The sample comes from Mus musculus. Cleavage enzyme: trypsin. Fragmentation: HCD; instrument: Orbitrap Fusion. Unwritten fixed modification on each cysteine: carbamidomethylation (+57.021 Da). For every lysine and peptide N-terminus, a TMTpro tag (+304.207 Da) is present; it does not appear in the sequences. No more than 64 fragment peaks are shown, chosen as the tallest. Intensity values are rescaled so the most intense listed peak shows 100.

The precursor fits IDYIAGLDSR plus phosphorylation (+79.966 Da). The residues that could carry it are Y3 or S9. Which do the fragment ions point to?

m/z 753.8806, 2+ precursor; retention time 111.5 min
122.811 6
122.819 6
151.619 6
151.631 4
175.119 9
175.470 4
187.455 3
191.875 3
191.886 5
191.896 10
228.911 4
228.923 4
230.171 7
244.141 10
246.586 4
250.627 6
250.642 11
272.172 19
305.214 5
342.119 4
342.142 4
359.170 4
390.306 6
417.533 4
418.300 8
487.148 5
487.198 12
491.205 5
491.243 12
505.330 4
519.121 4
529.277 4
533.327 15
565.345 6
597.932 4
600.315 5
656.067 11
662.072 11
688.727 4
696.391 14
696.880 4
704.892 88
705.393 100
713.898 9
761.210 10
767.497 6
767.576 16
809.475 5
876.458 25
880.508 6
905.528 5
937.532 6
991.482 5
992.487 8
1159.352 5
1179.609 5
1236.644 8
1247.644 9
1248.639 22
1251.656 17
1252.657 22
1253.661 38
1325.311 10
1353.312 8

The location is S9: IDYIAGLDS(ph)R. Checked against b3 at 696.391, b5 at 880.508 and b6 at 937.532: S9 fits, no fit for Y3.

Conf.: 0.99
Ion assignments:
175.119 → y1
244.141 → y2-H3PO4
305.214 → whole tag
342.119 → y2
359.170 → y3-H3PO4
390.306 → a1
418.300 → b1
505.330 → a2
529.277 → y5-H3PO4
533.327 → b2
600.315 → y6-H3PO4
696.391 → b3
704.892 → precursor-H3PO4++
705.393 → precursor-H3PO4++ iso1
809.475 → b4
876.458 → y8-H3PO4
880.508 → b5
937.532 → b6
991.482 → y9-H3PO4